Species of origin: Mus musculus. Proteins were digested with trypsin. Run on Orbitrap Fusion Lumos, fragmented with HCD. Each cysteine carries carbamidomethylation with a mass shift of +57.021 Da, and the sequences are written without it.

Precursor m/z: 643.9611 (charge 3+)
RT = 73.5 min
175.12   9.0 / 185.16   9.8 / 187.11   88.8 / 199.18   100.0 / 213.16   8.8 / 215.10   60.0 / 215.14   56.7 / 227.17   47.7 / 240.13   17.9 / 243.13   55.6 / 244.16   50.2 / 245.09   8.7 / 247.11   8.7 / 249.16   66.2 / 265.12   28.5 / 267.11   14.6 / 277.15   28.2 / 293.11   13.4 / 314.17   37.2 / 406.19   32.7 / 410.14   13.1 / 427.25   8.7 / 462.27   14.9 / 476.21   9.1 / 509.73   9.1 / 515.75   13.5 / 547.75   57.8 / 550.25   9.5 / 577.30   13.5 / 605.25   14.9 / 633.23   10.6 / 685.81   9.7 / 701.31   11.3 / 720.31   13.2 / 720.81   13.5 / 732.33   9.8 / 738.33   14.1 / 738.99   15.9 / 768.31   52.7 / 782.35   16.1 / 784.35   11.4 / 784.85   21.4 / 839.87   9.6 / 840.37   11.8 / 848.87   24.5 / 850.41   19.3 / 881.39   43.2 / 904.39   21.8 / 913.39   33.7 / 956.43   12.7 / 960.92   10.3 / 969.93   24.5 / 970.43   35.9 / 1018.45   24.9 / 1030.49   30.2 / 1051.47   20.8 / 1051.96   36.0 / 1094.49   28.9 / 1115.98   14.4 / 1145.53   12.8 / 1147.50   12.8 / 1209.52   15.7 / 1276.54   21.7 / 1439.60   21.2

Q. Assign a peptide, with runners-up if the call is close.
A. DVVLYMDPM[Oxidation]CLDAFPK - 0.95

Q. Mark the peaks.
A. y_2 (244.16), y_4 (462.27), y_5 (577.30), y_7 (850.41), y_9 (1094.49), y_9^2 (547.75), y_10 (1209.52), b_2 (215.10), b_3 (314.17), b_4 (427.25), y_9-64 (1030.49), y_9-64^2 (515.75), y_10-64 (1145.53), a_2 (187.11), int(YMD) (410.14), int(PM[Oxidation]CLD) (633.23)